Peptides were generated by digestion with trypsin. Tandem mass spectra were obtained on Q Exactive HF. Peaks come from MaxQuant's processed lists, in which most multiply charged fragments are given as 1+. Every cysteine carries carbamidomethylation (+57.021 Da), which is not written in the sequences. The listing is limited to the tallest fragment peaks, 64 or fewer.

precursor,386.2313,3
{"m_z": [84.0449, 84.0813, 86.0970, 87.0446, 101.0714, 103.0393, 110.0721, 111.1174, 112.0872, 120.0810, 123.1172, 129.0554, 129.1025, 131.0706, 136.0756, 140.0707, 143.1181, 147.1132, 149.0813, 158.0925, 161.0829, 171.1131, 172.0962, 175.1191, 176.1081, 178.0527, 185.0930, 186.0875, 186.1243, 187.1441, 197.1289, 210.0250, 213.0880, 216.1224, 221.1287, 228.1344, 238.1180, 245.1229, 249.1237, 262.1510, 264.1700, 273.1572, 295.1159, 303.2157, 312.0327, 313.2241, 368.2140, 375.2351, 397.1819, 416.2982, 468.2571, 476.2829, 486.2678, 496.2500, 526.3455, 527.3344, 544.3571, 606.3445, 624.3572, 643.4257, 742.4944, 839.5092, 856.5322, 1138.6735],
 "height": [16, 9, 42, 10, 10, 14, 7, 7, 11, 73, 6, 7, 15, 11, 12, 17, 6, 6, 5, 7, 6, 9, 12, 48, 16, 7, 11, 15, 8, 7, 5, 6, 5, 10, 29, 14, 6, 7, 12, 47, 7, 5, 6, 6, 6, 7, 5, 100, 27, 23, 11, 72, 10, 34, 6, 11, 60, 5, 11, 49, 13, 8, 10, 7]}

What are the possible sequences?
1. QTANVVQLKR (near certain)

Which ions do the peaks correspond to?
ion	m/z
y4+	544.3571
y5+	643.4257
y1+	175.1191
imm L/I	86.0970
b5-H2O+	496.2500
b4-H2O+	397.1819
y3+	416.2982
imm Q-NH3	84.0449
y6+	742.4944
imm R-NH3	112.0872
y4-NH3+	527.3344
a1+	101.0714
y7+	856.5322
imm K-NH3	84.0813
y7-NH3+	839.5092
y4-NH3++	264.1700
y1-NH3+	158.0925
y2+	303.2157
y4-H2O+	526.3455
b2-NH3+	213.0880
a3+	273.1572